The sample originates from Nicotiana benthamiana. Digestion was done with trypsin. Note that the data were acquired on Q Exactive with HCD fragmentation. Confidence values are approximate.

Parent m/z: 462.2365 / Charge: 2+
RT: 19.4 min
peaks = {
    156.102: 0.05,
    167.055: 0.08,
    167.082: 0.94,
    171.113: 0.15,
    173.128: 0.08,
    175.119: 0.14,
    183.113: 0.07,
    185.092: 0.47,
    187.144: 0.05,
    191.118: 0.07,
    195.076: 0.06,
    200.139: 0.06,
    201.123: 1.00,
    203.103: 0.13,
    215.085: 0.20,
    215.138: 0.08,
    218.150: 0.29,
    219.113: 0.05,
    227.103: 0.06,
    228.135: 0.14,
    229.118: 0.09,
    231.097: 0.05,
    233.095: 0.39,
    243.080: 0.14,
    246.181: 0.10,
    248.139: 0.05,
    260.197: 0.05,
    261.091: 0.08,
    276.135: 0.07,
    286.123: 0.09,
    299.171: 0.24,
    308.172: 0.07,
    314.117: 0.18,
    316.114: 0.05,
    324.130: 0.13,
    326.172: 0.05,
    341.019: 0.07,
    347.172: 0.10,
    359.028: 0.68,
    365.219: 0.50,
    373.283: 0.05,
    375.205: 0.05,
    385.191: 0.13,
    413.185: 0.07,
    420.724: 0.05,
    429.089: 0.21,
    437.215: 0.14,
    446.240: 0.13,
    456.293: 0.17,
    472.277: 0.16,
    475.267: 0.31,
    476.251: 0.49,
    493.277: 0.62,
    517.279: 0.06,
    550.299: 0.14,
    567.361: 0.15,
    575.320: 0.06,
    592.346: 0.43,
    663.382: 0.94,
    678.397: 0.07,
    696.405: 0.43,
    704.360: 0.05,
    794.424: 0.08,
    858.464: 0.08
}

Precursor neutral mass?
922.458 Da; that is (m/z − 1.00728) times 2.

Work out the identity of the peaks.
218.15 y2+, 365.22 y3+, 493.28 y4+, 592.35 y5+, 663.38 y6+, 794.42 y7+, 261.09 b2+, 200.14 y2-H2O+, 201.12 y2-NH3+, 475.27 y4-H2O+, 476.25 y4-NH3+, 575.32 y5-NH3+, 243.08 b2-H2O+, 314.12 b3-H2O+, 413.19 b4-H2O+, 233.10 a2+, 171.11 internal-AV, 191.12 internal-FA-CO, 219.11 internal-FA, 228.14 internal-VQ, 248.14 internal-QF-CO, 276.14 internal-QF, 299.17 internal-AVQ, 347.17 internal-QFA, 375.21 internal-VQF, 446.24 internal-AVQF

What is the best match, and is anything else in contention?
EMAVQFAK [very strong]

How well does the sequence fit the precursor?
That is an error of +0.2 ppm, since the calculated m/z is 462.2364.

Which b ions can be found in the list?
b2.

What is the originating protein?
Serine/arginine-rich splicing factor SC35-like (LOC104228745, A0A1U7WHZ4, Nicotiana sylvestris), residues 86 to 93 (other genes whose proteins hold it: 2).